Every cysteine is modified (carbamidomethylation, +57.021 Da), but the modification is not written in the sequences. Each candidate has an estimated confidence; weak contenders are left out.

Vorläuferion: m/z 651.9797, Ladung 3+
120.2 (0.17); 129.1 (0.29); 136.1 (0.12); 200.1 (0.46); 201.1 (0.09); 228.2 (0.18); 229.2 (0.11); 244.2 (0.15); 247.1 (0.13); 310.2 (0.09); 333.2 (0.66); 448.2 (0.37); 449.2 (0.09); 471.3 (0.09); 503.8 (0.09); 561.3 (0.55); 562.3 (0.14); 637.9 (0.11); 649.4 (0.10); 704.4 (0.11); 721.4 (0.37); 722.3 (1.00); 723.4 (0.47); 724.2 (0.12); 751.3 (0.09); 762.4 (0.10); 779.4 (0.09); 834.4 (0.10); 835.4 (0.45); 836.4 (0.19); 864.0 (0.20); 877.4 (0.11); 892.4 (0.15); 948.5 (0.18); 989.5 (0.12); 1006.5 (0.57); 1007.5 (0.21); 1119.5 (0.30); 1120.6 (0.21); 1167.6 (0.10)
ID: none found

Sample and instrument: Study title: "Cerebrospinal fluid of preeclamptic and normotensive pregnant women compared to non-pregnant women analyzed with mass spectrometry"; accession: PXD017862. The sample was sourced from Homo sapiens. Experimental condition: material: cerebrospinal fluid; clinical group: non-pregnant. The protease used was trypsin. Acquisition: HCD on Orbitrap Fusion Lumos. Fragment masses are of low resolution, good to about 0.5 m/z.